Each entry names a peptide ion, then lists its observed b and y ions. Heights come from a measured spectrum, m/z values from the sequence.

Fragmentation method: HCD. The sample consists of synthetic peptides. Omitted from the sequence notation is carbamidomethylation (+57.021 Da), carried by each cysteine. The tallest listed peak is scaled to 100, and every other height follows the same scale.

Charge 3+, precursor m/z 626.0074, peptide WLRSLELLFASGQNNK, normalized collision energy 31
1. 147.113 Th / 19 y1
2. 261.156 Th / 17 y2
3. 375.199 Th / 9 y3
4. 433.212 Th / 6 y8^2
5. 449.761 Th / 6 b7^2
6. 506.303 Th / 16 b8^2
7. 560.279 Th / 38 y5
8. 647.311 Th / 87 y6
9. 718.348 Th / 77 y7
10. 785.430 Th / 51 b6
11. 865.416 Th / 70 y8
12. 898.515 Th / 100 b7
13. 1011.599 Th / 64 b8

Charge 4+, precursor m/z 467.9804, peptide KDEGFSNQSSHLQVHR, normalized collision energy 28
1. 175.119 Th / 13 y1
2. 244.129 Th / 10 b2
3. 312.178 Th / 11 y2
4. 326.698 Th / 5 y5^2
5. 332.650 Th / 4 b6^2
6. 373.172 Th / 7 b3
7. 389.672 Th / 7 b7^2
8. 395.228 Th / 15 y6^2
9. 411.246 Th / 12 y3
10. 430.193 Th / 53 b4
11. 431.553 Th / 4 y11^3
12. 438.744 Th / 33 y7^2
13. 453.701 Th / 5 b8^2
14. 482.260 Th / 100 y8^2
15. 539.305 Th / 16 y4
16. 546.289 Th / 33 y9^2
17. 577.262 Th / 55 b5
18. 603.310 Th / 41 y10^2
19. 646.826 Th / 16 y11^2
20. 652.389 Th / 13 y5
21. 664.294 Th / 18 b6
22. 778.337 Th / 8 b7
23. 789.448 Th / 4 y6
24. 963.512 Th / 3 y8

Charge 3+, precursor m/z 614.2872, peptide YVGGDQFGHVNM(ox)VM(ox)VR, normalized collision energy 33
1. 175.119 Th / 8 y1
2. 263.139 Th / 25 b2
3. 274.187 Th / 3 y2
4. 320.160 Th / 2 b3
5. 421.223 Th / 5 y3
6. 492.209 Th / 1 b5
7. 509.252 Th / 7 y8^2
8. 520.291 Th / 4 y4
9. 537.763 Th / 8 y9^2
10. 611.297 Th / 9 y10^2
11. 667.327 Th / 7 y5
12. 675.326 Th / 5 y11^2
13. 732.840 Th / 4 y12^2
14. 761.350 Th / 7 y13^2
15. 781.370 Th / 22 y6
16. 789.861 Th / 100 y14^2
17. 839.395 Th / 13 y15^2
18. 880.438 Th / 9 y7
19. 1017.497 Th / 4 y8
20. 1074.518 Th / 7 y9
21. 1221.587 Th / 2 y10

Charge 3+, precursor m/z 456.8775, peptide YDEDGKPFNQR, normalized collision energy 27
1. 175.119 Th / 3 y1
2. 279.098 Th / 20 b2
3. 303.178 Th / 2 y2
4. 331.174 Th / 14 y5^2
5. 395.222 Th / 3 y6^2
6. 408.140 Th / 2 b3
7. 417.220 Th / 5 y3
8. 423.733 Th / 19 y7^2
9. 481.246 Th / 18 y8^2
10. 523.167 Th / 1 b4
11. 545.767 Th / 41 y9^2
12. 564.289 Th / 6 y4
13. 603.281 Th / 84 y10^2
14. 661.342 Th / 100 y5
15. 789.437 Th / 1 y6
16. 846.458 Th / 3 y7
17. 961.485 Th / 2 y8

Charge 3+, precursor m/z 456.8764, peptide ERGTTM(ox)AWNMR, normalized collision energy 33
1. 175.119 Th / 80 y1
2. 286.151 Th / 5 b2
3. 303.644 Th / 4 y4^2
4. 306.159 Th / 20 y2
5. 420.202 Th / 100 y3
6. 444.220 Th / 12 b4
7. 475.213 Th / 3 b8^2
8. 545.268 Th / 46 b5
9. 606.282 Th / 96 y4
10. 677.319 Th / 84 y5
11. 692.303 Th / 20 b6
12. 763.340 Th / 17 b7

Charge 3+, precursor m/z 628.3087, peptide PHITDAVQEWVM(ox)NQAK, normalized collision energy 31
1. 147.113 Th / 29 y1
2. 218.150 Th / 12 y2
3. 235.119 Th / 23 b2
4. 346.208 Th / 6 y3
5. 348.203 Th / 8 b3
6. 353.681 Th / 8 y6^2
7. 367.695 Th / 9 b7^2
8. 431.725 Th / 12 b8^2
9. 446.721 Th / 14 y7^2
10. 460.251 Th / 21 y4
11. 496.246 Th / 11 b9^2
12. 564.278 Th / 18 b5
13. 589.285 Th / 11 b10^2
14. 607.287 Th / 100 y5
15. 635.315 Th / 86 b6
16. 706.355 Th / 63 y6
17. 734.383 Th / 71 b7
18. 862.442 Th / 26 b8
19. 892.435 Th / 42 y7
20. 893.433 Th / 18 y15^2
21. 991.484 Th / 35 b9
22. 1021.477 Th / 33 y8

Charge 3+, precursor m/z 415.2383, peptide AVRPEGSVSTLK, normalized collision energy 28
1. 147.113 Th / 33 y1
2. 164.111 Th / 3 b3^2
3. 171.113 Th / 11 b2
4. 181.126 Th / 1 y3^2
5. 224.642 Th / 3 y4^2
6. 260.197 Th / 21 y2
7. 274.176 Th / 3 y5^2
8. 277.158 Th / 4 b5^2
9. 305.669 Th / 4 b6^2
10. 317.692 Th / 1 y6^2
11. 327.214 Th / 18 b3
12. 349.185 Th / 7 b7^2
13. 361.245 Th / 14 y3
14. 424.267 Th / 1 b4
15. 442.235 Th / 1 b9^2
16. 448.277 Th / 90 y4
17. 459.251 Th / 5 y9^2
18. 537.301 Th / 100 y10^2
19. 547.345 Th / 26 y5
20. 553.309 Th / 15 b5
21. 586.835 Th / 65 y11^2
22. 610.331 Th / 30 b6
23. 634.377 Th / 9 y6
24. 691.398 Th / 15 y7
25. 697.363 Th / 50 b7
26. 796.431 Th / 6 b8
27. 820.441 Th / 3 y8
28. 883.463 Th / 1 b9
29. 917.494 Th / 4 y9
30. 984.511 Th / 1 b10

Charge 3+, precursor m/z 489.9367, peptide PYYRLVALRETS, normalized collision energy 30
1. 106.050 Th / 2 y1
2. 207.098 Th / 1 y2
3. 261.123 Th / 3 b2
4. 290.648 Th / 3 b4^2
5. 336.140 Th / 1 y3
6. 338.685 Th / 1 y6^2
7. 347.190 Th / 4 b5^2
8. 396.724 Th / 4 b6^2
9. 424.187 Th / 1 b3
10. 432.242 Th / 1 b7^2
11. 488.784 Th / 1 b8^2
12. 492.241 Th / 2 y4
13. 522.812 Th / 2 y9^2
14. 566.835 Th / 1 b9^2
15. 580.288 Th / 1 b4
16. 604.343 Th / 54 y10^2
17. 631.356 Th / 1 b10^2
18. 676.362 Th / 12 y6
19. 681.880 Th / 1 b11^2
20. 685.875 Th / 100 y11^2
21. 693.372 Th / 2 b5
22. 775.431 Th / 2 y7
23. 792.440 Th / 1 b6
24. 863.477 Th / 1 b7
25. 888.515 Th / 1 y8

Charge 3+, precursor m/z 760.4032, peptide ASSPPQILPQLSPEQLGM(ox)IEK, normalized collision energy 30
1. 147.113 Th / 23 y1
2. 530.771 Th / 89 y9^2
3. 568.273 Th / 8 b6
4. 574.287 Th / 20 y10^2
5. 593.296 Th / 30 y5
6. 681.357 Th / 33 b7
7. 706.380 Th / 17 y6
8. 743.385 Th / 62 y13^2
9. 794.441 Th / 44 b8
10. 799.927 Th / 17 y14^2
11. 834.439 Th / 17 y7
12. 891.493 Th / 12 b9
13. 963.482 Th / 14 y8
14. 1017.551 Th / 13 y18^2
15. 1019.552 Th / 25 b10
16. 1060.534 Th / 100 y9
17. 1132.636 Th / 7 b11
18. 1147.566 Th / 34 y10
19. 1260.650 Th / 17 y11

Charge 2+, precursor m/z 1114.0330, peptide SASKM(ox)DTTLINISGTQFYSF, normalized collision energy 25
1. 253.118 Th / 12 y2
2. 416.182 Th / 11 y3
3. 521.239 Th / 16 b5
4. 563.250 Th / 13 y4
5. 636.266 Th / 5 b6
6. 691.309 Th / 16 y5
7. 737.313 Th / 11 b7
8. 792.356 Th / 3 y6
9. 832.912 Th / 9 b16^2
10. 838.361 Th / 14 b8
11. 849.378 Th / 12 y7
12. 906.446 Th / 40 b17^2
13. 936.410 Th / 62 y8
14. 951.445 Th / 39 b9
15. 987.977 Th / 26 b18^2
16. 1031.494 Th / 20 b19^2
17. 1034.998 Th / 9 y18^2
18. 1049.494 Th / 16 y9
19. 1064.529 Th / 100 b10
20. 1163.537 Th / 60 y10
21. 1178.572 Th / 25 b11
22. 1276.621 Th / 14 y11
23. 1291.656 Th / 60 b12
24. 1378.688 Th / 11 b13
25. 1536.757 Th / 4 b15

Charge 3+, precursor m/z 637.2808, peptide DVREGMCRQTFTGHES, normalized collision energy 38
1. 106.050 Th / 17 y1
2. 215.103 Th / 4 b2
3. 371.204 Th / 3 b3
4. 372.151 Th / 11 y3
5. 500.246 Th / 3 b4
6. 502.724 Th / 7 b8^2
7. 530.221 Th / 2 y5
8. 557.268 Th / 4 b5
9. 617.277 Th / 8 b10^2
10. 688.308 Th / 5 b6
11. 690.811 Th / 11 b11^2
12. 741.335 Th / 11 b12^2
13. 769.846 Th / 100 b13^2
14. 838.375 Th / 10 b14^2

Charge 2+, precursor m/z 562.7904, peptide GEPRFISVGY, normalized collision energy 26
1. 182.081 Th / 57 y1
2. 187.071 Th / 13 b2
3. 239.103 Th / 100 y2
4. 284.124 Th / 1 b3
5. 338.171 Th / 8 y3
6. 394.208 Th / 3 b7^2
7. 425.203 Th / 7 y4
8. 440.225 Th / 2 b4
9. 443.743 Th / 3 b8^2
10. 469.758 Th / 22 y8^2
11. 472.253 Th / 7 b9^2
12. 534.280 Th / 1 y9^2
13. 538.287 Th / 1 y5
14. 587.294 Th / 2 b5
15. 685.356 Th / 1 y6
16. 700.378 Th / 27 b6
17. 787.410 Th / 22 b7
18. 841.457 Th / 1 y7
19. 886.478 Th / 69 b8
20. 938.509 Th / 25 y8
21. 943.500 Th / 38 b9

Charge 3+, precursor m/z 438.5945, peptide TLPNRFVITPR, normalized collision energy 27
1. 175.119 Th / 1 y1
2. 215.139 Th / 6 b2
3. 272.172 Th / 1 y2
4. 373.219 Th / 1 y3
5. 444.774 Th / 1 y7^2
6. 486.303 Th / 2 y4
7. 501.796 Th / 3 y8^2
8. 550.322 Th / 100 y9^2
9. 585.372 Th / 1 y5
10. 606.864 Th / 1 y10^2
11. 732.440 Th / 1 y6
12. 828.473 Th / 1 b7

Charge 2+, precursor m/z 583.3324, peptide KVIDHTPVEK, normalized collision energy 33
1. 147.113 Th / 72 y1
2. 228.171 Th / 16 b2
3. 276.155 Th / 37 y2
4. 341.255 Th / 12 b3
5. 347.698 Th / 5 b6^2
6. 355.695 Th / 8 y6^2
7. 445.758 Th / 7 b8^2
8. 456.282 Th / 22 b4
9. 469.751 Th / 31 y8^2
10. 472.277 Th / 100 y4
11. 510.280 Th / 16 b9^2
12. 519.285 Th / 25 y9^2
13. 573.324 Th / 38 y5
14. 593.341 Th / 14 b5
15. 694.388 Th / 34 b6
16. 710.383 Th / 42 y6
17. 890.509 Th / 20 b8
18. 938.494 Th / 89 y8
19. 1019.552 Th / 36 b9
20. 1037.563 Th / 41 y9